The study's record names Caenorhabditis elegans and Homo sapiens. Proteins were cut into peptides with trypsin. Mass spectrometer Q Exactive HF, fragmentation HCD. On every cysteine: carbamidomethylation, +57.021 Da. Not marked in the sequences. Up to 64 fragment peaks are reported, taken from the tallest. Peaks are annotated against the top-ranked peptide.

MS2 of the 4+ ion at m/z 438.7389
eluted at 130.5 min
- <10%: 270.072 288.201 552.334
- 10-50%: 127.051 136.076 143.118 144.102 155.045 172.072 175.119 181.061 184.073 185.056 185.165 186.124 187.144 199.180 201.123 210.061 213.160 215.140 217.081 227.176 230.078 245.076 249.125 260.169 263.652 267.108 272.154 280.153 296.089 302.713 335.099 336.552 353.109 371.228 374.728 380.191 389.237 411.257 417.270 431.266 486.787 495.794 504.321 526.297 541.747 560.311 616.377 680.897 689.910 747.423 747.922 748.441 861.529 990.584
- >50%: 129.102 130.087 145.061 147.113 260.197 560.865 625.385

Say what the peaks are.
147.113 is y1; 260.197 is y2; 389.237 is y3; 526.297 is y4; 263.652 is y4++; 504.321 is y8++; 336.552 is y8+++; 560.865 is y9++; 625.385 is y10++; 689.910 is y11++; 747.423 is y12++; 145.061 is b2; 129.102 is y1-H2O; 130.087 is y1-NH3; 371.228 is y3-H2O; 616.377 is y10-H2O++; 680.897 is y11-H2O++; 127.051 is b2-H2O; 172.072 is internal GN; 185.165 is internal IV-CO; 199.180 is internal IL-CO; 213.160 is internal IV; 217.081 is internal DE-CO; 227.176 is internal IL; 230.078 is internal ND; 245.076 is internal DE; 267.108 is internal HE; 380.191 is internal LHE; 747.922 is y12++ isotope

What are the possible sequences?
SGNDEEIVRILHELK
Estimated probability: 0.99

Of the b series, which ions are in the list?
b2.

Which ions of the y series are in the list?
y1, y2, y3, y4, y8, y9, y10, y11 and y12.

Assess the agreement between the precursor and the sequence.
Against the calculated m/z of 438.7376, the error is +2.9 ppm.

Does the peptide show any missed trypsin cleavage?
1 in total, after R9.